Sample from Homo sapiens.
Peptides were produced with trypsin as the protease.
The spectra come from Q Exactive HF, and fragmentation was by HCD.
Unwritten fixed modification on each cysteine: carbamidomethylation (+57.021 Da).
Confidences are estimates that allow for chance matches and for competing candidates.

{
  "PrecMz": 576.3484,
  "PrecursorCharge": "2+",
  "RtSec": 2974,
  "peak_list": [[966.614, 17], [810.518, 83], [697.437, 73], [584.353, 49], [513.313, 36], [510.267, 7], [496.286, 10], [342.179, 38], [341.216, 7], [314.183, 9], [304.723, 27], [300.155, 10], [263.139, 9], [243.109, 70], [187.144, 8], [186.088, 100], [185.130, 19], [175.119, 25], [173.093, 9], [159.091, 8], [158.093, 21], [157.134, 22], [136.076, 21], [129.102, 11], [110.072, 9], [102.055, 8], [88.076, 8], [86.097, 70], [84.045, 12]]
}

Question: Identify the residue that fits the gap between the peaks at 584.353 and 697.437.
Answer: The gap equals 113.084 and corresponds to leucine or isoleucine (L/I), which has a residue mass of 113.084.

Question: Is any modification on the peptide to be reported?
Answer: No, nothing to report.

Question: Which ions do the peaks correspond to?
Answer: y1 +R at 175.119, y4 +PLQ at 513.313, y5 +A at 584.353, y6 +L at 697.437, y7 +I at 810.518, y9 +GV at 966.614, b2 +NA at 186.088, b3 +G at 243.109, b4 +V at 342.179, y4-NH3 at 496.286, a2 at 158.093, a4 at 314.183, internal LA-CO at 157.134, internal LA at 185.130, internal AGVI at 341.216, immonium Q-NH3 at 84.045, immonium L/I at 86.097

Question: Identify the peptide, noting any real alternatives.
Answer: NAGVILAPLQR
Estimated probability: 99%
Competing matches: none found

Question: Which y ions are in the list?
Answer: y1, y4, y5, y6, y7 and y9.

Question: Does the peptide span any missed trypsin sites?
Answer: It has none.